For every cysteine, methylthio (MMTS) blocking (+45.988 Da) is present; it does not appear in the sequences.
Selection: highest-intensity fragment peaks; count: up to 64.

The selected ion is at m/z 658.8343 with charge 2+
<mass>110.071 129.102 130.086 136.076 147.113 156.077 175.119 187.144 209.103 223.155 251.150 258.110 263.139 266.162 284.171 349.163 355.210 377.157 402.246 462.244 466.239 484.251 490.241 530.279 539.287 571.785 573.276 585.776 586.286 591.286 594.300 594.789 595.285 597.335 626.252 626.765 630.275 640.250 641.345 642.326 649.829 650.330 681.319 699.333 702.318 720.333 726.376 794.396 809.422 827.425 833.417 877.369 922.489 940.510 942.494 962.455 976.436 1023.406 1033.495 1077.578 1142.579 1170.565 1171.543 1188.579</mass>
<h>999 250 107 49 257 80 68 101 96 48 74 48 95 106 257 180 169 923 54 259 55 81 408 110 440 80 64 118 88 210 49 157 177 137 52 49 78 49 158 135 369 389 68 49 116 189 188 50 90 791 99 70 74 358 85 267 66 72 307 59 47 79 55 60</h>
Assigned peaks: {"147.113": "y1 +K", "284.171": "y2 +H", "355.210": "y3 +A", "484.251": "y4 +E", "597.335": "y5 +L", "726.376": "y6 +E", "827.425": "y7 +T", "940.510": "y8 +L", "539.287": "y9++ +H", "377.157": "b3 +[Gln->pyro-Glu]-QQH", "490.241": "b4 +L", "591.286": "b5 +T", "720.333": "b6 +E", "833.417": "b7 +L", "962.455": "b8 +E", "1033.495": "b9 +A", "585.776": "b10++ +H", "129.102": "y1-H2O", "130.086": "y1-NH3", "266.162": "y2-H2O", "466.239": "y4-H2O", "809.422": "y7-H2O", "462.244": "y8-NH3++", "530.279": "y9-H2O++", "573.276": "b5-H2O", "702.318": "b6-H2O", "349.163": "a3", "649.829": "prec-H2O++", "209.103": "internal-AH", "223.155": "internal-HL-CO", "251.150": "internal-HL", "110.071": "imm(H)", "650.330": "prec-H2O++ isotope"}
Candidate sequences:
#1 [Gln->pyro-Glu]-QQHLTELEAHK (prob. 0.99)
Modifications: cyclisation to pyroglutamate on the N-terminus; Chemical formula: C57H89N17O19; Bonds covered: 9 of 10; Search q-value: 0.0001; Neutral mass: 1315.654 Da

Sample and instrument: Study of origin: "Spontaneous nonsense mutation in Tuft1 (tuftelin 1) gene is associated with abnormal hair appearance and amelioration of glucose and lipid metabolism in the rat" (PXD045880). Derived from Rattus norvegicus. Sample conditions: strain: BXH6 recombinant inbred; material: liver; genotype: wild type. The digestion used trypsin. Spectra were recorded on Orbitrap Exploris 480 using HCD fragmentation.